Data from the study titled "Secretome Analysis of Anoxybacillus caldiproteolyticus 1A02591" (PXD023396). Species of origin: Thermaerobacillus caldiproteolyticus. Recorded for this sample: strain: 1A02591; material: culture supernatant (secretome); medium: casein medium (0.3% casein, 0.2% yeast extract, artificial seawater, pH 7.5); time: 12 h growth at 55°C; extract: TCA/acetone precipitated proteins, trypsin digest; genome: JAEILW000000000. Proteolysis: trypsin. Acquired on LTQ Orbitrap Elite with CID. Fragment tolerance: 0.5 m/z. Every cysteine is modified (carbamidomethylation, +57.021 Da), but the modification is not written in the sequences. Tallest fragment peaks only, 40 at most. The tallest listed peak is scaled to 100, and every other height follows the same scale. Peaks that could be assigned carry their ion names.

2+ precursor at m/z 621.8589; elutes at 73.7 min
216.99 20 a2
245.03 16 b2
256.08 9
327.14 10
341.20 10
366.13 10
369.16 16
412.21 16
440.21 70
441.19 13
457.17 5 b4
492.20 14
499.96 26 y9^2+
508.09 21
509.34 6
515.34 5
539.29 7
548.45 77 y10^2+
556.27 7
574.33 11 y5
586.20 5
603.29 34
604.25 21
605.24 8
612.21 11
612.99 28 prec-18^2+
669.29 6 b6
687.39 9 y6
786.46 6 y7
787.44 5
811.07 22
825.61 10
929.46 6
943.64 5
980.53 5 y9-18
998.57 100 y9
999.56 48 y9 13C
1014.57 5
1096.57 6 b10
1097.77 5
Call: FPPDVIGKLEK
Match confidence: 99%
Competing matches: none
Precursor error: +1.0 ppm
Source protein: Iron complex transport system substrate-binding protein (HNR31_001418, A0A7V9Z5X2)
Taxon: Thermaerobacillus caldiproteolyticus